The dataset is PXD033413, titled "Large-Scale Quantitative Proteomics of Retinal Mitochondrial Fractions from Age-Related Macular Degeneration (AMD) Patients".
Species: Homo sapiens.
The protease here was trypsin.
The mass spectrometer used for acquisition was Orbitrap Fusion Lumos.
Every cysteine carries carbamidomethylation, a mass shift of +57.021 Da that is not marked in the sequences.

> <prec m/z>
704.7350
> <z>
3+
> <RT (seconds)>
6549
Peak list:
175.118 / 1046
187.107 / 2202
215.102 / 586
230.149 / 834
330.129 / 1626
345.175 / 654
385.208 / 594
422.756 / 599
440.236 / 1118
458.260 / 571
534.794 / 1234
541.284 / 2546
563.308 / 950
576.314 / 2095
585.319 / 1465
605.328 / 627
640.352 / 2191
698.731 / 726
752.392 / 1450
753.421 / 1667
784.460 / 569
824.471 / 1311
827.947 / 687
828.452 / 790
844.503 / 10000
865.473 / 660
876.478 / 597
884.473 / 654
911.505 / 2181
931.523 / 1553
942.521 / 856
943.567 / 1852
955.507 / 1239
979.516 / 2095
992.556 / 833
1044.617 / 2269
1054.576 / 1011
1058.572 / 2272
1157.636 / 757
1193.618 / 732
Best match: KTLQALEFHTVPFQLLAR
Confidence: probable, 90%
Competing matches: n/a
Mods: none
Monoisotopic mass: 2111.1891 Da
Precursor error: -2.8 ppm
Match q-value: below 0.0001
Source protein: Galectin-3-binding protein (LGALS3BP, Q08380)
Observed mass: 2111.183 Da
Explained peaks:
- 844.503: y7
- 1044.617: y9
- 576.314: b10-18^2
- 943.567: y8
- 931.523: b8
- 585.319: b10^2
- 534.794: b9^2
- 175.118: y1
- 230.149: b2
- 992.556: y17^2
- 698.731: precursor-18^3
- 422.756: y7^2
- 876.478: y15-18^2
- 784.460: b7
Probable co-eluting peptide: TKDLPVTEAVFSALVTGHAR (3+, m/z 704.72): b3 345.175, y4 440.236, b4 458.260, y5 541.284, y6 640.352, y8 824.471, b8 884.473, y9 911.505, b9 955.507, b10 1054.576, y10 1058.572, y11 1157.636